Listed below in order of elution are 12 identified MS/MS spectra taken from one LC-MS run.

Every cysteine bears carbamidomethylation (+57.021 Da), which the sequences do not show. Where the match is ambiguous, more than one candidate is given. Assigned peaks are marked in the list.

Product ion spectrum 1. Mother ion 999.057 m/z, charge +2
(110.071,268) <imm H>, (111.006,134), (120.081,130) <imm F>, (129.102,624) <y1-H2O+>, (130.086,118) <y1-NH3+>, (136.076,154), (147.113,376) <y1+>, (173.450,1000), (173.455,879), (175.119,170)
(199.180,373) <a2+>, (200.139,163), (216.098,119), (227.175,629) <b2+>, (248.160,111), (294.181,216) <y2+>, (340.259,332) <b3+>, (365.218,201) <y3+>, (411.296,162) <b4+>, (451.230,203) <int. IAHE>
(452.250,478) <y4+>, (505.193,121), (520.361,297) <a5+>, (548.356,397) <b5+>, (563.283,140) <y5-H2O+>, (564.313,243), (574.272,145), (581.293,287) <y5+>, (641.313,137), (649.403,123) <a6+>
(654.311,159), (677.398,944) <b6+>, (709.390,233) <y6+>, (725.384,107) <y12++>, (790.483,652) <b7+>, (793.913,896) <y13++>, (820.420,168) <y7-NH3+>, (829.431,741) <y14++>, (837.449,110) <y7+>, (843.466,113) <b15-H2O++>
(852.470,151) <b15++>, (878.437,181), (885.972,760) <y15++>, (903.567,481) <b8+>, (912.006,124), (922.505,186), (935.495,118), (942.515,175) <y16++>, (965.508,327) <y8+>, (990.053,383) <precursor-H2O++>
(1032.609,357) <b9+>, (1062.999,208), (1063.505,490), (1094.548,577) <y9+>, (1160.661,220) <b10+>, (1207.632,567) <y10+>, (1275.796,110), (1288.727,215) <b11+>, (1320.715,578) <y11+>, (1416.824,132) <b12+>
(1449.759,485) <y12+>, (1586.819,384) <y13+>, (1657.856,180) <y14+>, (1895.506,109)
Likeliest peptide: IIIAHELIEQQKESAFK - 99%

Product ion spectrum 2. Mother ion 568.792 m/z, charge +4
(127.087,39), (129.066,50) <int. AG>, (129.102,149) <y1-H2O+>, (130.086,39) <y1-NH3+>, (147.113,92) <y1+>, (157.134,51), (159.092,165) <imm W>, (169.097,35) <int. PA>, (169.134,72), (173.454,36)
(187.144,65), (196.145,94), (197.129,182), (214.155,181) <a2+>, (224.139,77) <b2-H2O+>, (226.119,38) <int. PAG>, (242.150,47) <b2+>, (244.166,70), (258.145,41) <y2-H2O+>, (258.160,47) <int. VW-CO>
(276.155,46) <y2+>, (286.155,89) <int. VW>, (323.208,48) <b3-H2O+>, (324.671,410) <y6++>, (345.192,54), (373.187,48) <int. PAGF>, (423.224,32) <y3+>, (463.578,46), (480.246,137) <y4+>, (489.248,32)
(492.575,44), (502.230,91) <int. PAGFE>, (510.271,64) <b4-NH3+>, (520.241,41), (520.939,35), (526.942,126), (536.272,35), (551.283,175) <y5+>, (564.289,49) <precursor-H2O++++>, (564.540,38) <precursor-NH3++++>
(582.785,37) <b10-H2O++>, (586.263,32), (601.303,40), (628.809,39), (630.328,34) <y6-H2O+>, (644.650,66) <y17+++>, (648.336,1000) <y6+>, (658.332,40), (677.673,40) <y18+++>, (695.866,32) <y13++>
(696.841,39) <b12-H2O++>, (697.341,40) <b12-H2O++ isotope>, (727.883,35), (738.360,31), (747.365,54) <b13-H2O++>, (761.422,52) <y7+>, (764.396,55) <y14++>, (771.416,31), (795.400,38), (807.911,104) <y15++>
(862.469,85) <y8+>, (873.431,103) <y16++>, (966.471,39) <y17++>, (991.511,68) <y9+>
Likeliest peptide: QIVWMSHGDKVETLPAGFEK - 99%

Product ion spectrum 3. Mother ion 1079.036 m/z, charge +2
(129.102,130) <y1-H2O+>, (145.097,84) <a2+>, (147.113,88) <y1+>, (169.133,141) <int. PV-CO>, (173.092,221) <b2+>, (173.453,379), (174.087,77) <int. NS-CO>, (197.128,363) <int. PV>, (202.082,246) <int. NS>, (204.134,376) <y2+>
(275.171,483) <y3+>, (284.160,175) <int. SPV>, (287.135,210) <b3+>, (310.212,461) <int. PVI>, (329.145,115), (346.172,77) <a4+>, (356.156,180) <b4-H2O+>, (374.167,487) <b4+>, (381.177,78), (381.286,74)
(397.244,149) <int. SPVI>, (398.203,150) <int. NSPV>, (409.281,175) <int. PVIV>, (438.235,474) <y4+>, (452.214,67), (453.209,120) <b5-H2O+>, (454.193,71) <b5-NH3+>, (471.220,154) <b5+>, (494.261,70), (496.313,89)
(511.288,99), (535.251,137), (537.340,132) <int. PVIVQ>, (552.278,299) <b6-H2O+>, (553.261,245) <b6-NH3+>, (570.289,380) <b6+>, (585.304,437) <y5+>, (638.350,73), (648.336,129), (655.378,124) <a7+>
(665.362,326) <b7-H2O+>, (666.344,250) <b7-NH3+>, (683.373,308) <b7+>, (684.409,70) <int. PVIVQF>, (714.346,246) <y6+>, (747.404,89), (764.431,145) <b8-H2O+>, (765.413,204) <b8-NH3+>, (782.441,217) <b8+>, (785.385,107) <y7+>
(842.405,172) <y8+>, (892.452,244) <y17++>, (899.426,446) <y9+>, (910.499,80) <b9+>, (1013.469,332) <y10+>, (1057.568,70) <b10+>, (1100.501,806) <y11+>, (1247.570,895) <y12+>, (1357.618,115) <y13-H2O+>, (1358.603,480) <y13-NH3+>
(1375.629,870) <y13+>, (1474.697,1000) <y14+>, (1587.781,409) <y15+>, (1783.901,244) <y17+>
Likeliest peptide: TANSPVIVQFSNGGAEFYAGK - 99%

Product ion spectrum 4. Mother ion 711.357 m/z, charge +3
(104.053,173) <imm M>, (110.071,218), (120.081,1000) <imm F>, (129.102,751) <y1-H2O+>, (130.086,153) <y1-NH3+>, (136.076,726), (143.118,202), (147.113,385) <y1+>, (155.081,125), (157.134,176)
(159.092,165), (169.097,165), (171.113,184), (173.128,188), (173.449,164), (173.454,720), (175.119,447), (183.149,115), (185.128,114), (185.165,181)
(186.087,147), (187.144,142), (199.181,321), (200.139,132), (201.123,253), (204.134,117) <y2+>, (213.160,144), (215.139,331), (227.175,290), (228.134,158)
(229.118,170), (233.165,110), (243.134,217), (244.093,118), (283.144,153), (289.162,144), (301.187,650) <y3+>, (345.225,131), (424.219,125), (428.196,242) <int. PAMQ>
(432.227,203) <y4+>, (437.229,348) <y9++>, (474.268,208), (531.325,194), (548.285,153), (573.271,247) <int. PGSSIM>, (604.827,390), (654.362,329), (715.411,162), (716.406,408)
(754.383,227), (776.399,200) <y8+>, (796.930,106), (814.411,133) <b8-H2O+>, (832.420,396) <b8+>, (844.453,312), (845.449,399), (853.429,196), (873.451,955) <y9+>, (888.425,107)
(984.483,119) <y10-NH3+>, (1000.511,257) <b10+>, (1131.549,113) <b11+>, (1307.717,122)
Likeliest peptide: TGFGEINLPAMQPGSSIMPGK - 90%

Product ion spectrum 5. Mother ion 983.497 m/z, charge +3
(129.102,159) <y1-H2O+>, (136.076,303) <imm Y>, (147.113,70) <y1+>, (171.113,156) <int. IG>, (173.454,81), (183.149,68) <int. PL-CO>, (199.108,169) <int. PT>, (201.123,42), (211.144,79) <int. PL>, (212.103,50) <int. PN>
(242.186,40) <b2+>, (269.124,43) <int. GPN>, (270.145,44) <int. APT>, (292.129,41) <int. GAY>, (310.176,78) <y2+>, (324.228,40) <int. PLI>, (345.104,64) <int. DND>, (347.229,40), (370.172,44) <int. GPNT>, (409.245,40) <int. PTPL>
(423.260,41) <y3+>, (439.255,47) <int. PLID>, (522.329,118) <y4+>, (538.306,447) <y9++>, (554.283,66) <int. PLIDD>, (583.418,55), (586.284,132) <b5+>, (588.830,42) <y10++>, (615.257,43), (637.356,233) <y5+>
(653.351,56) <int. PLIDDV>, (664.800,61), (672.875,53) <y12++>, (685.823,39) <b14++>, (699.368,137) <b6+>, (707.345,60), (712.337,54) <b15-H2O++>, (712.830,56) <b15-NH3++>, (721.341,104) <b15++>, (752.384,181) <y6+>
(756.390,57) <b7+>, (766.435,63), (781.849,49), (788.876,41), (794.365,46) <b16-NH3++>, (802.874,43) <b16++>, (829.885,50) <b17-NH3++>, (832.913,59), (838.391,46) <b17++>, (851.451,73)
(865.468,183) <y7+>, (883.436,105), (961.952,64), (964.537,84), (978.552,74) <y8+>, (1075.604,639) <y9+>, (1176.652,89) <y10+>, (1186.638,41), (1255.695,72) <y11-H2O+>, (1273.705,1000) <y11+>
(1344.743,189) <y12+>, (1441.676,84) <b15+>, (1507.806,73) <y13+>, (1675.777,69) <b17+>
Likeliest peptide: LKDNDIGPNTGGMGAYAPTPLIDDVLYK - 99%

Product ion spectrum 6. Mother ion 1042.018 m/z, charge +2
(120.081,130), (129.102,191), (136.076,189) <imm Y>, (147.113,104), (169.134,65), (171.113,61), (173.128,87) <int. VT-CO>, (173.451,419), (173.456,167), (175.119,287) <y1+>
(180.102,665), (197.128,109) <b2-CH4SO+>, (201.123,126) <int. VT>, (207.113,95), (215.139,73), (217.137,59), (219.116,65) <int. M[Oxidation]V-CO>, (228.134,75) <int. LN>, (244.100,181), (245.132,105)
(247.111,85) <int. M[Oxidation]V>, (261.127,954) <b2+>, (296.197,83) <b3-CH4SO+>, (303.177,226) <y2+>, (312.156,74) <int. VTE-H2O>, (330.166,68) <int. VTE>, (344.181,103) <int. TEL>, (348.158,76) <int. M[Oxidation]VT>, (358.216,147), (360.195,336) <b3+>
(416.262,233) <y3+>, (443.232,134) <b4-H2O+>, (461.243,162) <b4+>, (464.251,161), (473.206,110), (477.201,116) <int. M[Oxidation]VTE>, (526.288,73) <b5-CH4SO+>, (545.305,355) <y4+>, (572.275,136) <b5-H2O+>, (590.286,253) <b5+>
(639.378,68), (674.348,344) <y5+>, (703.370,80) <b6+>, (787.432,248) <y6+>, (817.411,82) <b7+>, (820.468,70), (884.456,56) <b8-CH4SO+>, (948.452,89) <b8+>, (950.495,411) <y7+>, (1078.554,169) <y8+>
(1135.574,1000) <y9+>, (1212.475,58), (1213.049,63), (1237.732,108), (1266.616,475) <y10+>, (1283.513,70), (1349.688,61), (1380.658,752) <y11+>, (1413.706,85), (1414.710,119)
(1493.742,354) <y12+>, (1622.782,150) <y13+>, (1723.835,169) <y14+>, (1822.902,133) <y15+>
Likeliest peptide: IM[Oxidation]VTELNMGQYLEEIQR - 99%

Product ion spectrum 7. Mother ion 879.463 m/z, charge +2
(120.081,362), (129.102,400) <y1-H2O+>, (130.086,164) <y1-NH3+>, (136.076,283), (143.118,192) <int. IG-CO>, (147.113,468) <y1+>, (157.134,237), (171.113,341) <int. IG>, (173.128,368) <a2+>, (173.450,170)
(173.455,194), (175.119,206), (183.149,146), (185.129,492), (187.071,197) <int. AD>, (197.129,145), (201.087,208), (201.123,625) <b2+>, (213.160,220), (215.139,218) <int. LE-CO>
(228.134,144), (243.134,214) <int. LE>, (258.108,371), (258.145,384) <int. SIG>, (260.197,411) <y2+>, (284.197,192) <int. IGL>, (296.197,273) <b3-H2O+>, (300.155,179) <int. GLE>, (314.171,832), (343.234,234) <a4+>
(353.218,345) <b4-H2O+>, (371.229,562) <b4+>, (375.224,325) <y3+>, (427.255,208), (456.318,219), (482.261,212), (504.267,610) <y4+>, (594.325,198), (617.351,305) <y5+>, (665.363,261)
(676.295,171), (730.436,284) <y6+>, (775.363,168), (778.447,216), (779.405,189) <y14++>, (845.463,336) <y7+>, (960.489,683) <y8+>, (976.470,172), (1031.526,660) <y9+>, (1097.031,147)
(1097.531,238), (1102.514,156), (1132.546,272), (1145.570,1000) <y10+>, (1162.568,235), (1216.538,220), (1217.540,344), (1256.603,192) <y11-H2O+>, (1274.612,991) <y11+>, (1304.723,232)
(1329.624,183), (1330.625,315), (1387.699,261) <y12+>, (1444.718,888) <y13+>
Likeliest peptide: LSIGLENADDLIEDLK - 99%

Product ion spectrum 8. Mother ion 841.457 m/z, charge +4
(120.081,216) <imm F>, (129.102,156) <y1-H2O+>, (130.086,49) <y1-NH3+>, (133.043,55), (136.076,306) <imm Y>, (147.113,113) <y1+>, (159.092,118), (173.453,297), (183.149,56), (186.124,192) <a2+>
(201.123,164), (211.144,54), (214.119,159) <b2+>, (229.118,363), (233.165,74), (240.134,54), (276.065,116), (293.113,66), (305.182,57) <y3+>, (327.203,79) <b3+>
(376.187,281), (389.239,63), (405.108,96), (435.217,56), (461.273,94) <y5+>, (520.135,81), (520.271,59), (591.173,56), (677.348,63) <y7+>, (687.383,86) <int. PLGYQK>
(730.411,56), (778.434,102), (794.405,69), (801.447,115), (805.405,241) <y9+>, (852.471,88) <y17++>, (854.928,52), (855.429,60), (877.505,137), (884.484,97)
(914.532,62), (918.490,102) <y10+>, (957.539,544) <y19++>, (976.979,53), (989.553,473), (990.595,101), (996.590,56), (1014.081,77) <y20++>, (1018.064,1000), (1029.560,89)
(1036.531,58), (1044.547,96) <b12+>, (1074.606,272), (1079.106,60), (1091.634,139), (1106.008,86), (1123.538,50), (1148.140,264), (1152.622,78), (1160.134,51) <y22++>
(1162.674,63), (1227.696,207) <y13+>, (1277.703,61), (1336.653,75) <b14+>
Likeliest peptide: NVIGGIGSFAGAYELPLGYQKPVILGATDGVGTK - 90%

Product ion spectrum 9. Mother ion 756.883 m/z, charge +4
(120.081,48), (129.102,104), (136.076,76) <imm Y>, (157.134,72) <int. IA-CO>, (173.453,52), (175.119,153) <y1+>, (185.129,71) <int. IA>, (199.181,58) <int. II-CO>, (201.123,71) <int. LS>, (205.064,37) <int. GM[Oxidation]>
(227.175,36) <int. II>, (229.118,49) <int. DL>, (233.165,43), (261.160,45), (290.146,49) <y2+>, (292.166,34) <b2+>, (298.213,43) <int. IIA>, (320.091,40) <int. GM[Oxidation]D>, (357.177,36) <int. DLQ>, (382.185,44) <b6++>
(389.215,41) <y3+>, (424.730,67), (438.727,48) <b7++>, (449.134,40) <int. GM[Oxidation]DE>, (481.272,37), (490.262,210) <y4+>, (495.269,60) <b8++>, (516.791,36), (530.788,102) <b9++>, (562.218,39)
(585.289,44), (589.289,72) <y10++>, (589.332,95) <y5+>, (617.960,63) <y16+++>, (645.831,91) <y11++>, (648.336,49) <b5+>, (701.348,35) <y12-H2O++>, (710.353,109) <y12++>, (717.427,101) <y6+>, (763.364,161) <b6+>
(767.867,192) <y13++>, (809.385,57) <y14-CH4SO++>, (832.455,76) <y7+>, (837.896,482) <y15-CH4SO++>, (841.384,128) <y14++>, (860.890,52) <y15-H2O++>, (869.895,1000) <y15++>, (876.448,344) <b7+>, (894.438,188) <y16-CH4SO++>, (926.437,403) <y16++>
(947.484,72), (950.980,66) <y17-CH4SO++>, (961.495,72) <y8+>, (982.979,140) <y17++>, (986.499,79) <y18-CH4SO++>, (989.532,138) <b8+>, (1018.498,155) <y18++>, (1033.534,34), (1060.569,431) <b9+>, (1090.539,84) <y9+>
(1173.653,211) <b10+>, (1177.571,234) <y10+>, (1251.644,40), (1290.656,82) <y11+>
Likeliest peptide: YKDLQDIIAILGM[Oxidation]DELSEEDKVTVDR - 99%

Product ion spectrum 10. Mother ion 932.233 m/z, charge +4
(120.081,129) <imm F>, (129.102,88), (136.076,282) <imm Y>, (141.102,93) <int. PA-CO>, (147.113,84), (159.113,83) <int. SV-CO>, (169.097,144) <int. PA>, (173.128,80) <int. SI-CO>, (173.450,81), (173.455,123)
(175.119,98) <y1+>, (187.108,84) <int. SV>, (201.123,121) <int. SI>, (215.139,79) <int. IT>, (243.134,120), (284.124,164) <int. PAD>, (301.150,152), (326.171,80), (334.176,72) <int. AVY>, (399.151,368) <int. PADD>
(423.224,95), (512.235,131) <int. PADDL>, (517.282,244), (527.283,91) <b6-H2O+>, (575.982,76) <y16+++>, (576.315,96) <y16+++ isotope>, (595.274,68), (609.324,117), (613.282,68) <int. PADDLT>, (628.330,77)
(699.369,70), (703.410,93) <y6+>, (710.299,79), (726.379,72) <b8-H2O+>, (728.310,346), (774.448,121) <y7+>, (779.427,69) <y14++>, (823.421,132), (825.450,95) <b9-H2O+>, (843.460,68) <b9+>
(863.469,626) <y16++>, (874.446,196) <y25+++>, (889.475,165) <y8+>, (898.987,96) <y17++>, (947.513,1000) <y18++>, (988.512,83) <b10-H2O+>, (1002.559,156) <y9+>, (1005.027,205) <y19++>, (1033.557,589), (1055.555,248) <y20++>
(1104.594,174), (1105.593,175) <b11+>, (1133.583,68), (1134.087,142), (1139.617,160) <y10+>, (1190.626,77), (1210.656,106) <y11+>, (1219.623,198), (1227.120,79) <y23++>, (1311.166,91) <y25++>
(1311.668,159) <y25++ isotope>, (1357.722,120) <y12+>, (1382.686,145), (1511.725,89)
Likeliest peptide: GSITSVQAVYVPADDLTDPAPATVFAHLDATTVLNR - 90%

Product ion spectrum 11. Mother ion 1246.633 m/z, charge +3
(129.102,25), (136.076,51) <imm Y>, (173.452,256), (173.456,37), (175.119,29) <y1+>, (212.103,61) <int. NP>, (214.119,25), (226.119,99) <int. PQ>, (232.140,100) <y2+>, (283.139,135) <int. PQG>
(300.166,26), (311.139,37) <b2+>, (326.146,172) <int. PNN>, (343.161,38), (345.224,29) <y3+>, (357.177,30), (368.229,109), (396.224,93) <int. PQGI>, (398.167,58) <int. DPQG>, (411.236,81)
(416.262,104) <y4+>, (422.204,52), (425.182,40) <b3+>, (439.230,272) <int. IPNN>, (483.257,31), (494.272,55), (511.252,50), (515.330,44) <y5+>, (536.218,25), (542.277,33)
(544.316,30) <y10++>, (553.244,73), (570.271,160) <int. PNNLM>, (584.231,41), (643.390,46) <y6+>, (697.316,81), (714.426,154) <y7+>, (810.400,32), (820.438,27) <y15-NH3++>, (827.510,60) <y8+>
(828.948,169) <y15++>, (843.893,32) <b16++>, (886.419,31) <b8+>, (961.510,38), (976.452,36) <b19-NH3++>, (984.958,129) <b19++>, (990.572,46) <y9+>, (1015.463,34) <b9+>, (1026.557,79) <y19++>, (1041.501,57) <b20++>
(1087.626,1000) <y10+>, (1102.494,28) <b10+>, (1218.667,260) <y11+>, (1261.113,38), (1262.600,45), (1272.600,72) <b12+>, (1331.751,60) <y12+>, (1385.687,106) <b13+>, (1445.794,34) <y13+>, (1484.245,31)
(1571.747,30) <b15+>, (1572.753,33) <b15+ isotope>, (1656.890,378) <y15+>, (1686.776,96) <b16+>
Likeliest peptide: YFNPVGAHESGLIGEDPQGIPNNLMPYIAQVAIGR - 99%

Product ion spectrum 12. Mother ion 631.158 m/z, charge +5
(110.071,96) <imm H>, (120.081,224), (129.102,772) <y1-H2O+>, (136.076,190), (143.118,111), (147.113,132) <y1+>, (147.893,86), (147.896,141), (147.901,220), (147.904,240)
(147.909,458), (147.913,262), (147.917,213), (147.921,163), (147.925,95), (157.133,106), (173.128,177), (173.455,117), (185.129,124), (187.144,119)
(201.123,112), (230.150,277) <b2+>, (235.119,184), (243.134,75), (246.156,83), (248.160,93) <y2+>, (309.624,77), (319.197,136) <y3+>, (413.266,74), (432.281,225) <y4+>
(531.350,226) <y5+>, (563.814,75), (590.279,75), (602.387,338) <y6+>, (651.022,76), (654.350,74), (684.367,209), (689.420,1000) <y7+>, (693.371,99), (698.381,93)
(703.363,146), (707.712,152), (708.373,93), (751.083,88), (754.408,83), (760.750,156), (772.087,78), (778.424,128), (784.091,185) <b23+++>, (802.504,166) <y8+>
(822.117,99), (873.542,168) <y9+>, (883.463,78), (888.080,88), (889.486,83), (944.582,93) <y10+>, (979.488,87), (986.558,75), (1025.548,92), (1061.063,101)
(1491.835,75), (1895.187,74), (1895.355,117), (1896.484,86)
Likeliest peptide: TKPHVNIGTIGHVDHGKTTLTAAISAVLATK - 90%

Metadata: The study covers Sulfurospirillum multivorans and Sulfurospirillum cavolei NBRC 109482. Proteomics of Sulfurospirillum multivorans and Sulfurospirillum cavolei to study fermentative hydrogen production. Cells were grown on pyruvate alone (fermentation) or pyruvate with fumarate as electron acceptor (respiration), and their proteomes were compared to identify the hydrogenase and enzymes involved in fermentation. Cells lysed by bead mill; crude extract run briefly into SDS gel, band excised, reduced, alkylated, trypsin digested, ZipTip desalted; nano-LC C18 90 min gradient, Orbitrap Fusion DDA with HCD. Recorded for this sample: material: cells; extract: crude extract, short SDS gel cleanup. Digestion protease: trypsin. MS instrument: Orbitrap Fusion | fragmentation: HCD.